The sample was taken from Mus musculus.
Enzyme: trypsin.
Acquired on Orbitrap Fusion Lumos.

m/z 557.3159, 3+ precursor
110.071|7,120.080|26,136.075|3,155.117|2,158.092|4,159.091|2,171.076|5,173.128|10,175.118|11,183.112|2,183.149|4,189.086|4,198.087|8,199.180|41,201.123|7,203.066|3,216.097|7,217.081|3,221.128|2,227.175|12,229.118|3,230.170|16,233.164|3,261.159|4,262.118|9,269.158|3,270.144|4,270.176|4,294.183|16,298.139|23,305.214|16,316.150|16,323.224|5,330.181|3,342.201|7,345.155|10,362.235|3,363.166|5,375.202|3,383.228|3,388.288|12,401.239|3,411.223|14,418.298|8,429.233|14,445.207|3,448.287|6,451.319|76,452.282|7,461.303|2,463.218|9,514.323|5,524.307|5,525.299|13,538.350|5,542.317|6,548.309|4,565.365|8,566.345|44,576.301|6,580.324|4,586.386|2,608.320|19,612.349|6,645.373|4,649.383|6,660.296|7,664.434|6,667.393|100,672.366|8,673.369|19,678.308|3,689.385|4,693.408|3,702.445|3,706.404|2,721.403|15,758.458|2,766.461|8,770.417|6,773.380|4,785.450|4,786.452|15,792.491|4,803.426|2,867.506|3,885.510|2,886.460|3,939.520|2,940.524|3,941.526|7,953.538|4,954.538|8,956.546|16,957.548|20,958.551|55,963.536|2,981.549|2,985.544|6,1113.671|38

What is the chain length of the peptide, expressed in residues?
Residue count: 12.

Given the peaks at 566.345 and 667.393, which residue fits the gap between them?
They sit 101.048 apart, and that matches threonine (T) (residue mass 101.048).

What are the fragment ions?
Imm-F 120.080; a2 199.180; b2 227.175; internal-IDS-H2O 298.139; tag ion 305.214; internal-IDS 316.150; b3 342.201; internal-FNT-H2O 345.155; internal-FNT 363.166; internal-LFN 375.202; a4 401.239; b4-H2O 411.223; b4 429.233; y1 451.319; internal-DSLF 463.218; a5 514.323; b5-H2O 524.307; b5 542.317; y2 566.345; y8-H2O²⁺ 612.349; y3-H2O 649.383; y3 667.393; b6 689.385; y4 766.461; y11-NH3²⁺ 770.417; b7 803.426; y5 867.506; b8-H2O 886.460; y6-H2O 963.536; y6 981.549

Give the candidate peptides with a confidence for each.
IIDSLFNTVTDK[+304.2071]
Match confidence: 99%

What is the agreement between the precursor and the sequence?
With a calculated m/z of 557.3159, the error comes to 0.0 ppm.

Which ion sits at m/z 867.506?
m/z 867.506 = y5; the last 5 residues (TVTDK), charge 1+.

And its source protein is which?
UDP-glucose 6-dehydrogenase (Ugdh, O70475), residues 318 to 329.

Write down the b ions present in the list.
b2, b3, b4, b5, b6 and b7.